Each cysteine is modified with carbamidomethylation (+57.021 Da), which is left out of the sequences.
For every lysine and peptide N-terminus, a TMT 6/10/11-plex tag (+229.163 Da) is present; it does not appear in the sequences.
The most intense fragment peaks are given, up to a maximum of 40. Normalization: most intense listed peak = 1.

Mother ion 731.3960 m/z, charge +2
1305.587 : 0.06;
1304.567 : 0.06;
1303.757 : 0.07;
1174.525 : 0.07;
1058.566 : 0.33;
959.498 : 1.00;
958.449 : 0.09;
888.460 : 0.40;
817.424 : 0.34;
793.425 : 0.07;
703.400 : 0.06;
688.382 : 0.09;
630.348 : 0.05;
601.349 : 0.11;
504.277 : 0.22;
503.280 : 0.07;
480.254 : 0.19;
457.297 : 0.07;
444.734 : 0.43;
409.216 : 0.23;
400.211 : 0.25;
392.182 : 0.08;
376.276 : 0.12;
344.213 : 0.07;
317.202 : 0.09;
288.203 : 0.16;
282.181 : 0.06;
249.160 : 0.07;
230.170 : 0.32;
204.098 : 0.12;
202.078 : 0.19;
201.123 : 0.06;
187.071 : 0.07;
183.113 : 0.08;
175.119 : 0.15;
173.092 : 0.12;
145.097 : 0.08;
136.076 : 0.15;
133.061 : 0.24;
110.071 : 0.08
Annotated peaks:
mz,ion
133.061,y1 +N
204.098,y2 +A
503.280,y5 +VVT
344.213,b1 +N
457.297,b2 +I
601.349,b4 +GS
688.382,b5 +S
817.424,b6 +E
888.460,b7 +A
959.498,b8 +A
1058.566,b9 +V
187.071,y2-17
145.097,int TA-28
173.092,int TA
183.113,int VT-18
201.123,int VT
230.170,intact tag
Putative IDs:
#1 NIGSSEAAVVTAN (prob. 0.90)
Mods: only the fixed ones
Error: +6.9 ppm
Matched intensity: 54%
Cleavages seen: 10 of 12
Protein: HlyD family secretion protein (EU348_03475, A0A411DIT9)
Protein positions: 123-135
Order taken from the database: G3-S4, V10-T11

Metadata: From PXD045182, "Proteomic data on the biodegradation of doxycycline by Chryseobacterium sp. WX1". The sample comes from Chryseobacterium sp. P567. The sample: strain: WX1; material: cells; time: 24 h; medium: doxycycline degradation medium. Proteolysis: trypsin. The measurements used Orbitrap Exploris 480 as the mass spectrometer and HCD for fragmentation.